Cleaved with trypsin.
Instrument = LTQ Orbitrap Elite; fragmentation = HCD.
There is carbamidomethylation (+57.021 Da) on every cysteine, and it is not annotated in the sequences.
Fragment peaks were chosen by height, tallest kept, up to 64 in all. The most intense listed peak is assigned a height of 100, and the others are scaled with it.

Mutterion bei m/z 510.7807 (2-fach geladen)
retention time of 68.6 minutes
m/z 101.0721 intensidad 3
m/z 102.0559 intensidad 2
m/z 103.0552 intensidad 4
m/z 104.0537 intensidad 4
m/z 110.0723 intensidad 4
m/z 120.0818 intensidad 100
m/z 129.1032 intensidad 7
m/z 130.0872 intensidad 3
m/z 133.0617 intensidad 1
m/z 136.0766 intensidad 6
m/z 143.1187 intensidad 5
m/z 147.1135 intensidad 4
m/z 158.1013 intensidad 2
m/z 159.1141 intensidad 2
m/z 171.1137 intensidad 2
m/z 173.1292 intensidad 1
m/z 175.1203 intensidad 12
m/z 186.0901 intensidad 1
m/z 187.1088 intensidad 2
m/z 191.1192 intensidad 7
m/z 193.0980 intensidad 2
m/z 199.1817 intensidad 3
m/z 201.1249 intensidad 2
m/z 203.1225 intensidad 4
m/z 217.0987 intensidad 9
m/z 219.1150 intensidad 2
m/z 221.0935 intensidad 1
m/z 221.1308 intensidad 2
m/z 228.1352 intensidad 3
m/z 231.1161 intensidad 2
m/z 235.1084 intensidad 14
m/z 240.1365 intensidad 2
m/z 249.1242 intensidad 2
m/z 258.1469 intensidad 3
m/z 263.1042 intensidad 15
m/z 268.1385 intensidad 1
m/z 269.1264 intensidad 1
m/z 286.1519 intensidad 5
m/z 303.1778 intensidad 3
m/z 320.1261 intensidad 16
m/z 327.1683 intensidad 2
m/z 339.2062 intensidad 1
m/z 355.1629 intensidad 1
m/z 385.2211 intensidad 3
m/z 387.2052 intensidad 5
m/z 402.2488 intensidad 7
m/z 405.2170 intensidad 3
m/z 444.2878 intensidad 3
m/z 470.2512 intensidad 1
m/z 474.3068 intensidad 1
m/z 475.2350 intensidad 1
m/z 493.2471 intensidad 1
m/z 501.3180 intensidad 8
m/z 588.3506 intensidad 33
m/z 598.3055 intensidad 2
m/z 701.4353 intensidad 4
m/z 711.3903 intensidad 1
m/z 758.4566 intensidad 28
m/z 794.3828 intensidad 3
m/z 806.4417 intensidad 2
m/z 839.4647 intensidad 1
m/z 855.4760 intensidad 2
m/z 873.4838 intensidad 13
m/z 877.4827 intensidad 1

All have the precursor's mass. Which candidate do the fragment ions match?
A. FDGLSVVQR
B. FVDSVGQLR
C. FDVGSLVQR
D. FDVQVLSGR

FDGLSVVQR, labeled A.

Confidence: very strong
Fragment ions:
F immonium 120.08
y5 588.35
y7 758.46
b3 320.13
b2 263.10
a2 235.11
y8 873.48
y1 175.12
y4 501.32
y3 402.25
y2-NH3 286.15
int(GL-CO) 143.12
y6 701.44
y2 303.18
y3-NH3 385.22
Q immonium 101.07
int(GLS) 258.15
int(VQ) 228.14
int(GL) 171.11
int(GLS-H2O) 240.14
int(LS) 201.12
int(SV-CO) 159.11
int(SV) 187.11
y8-H2O 855.48
int(LS-CO) 173.13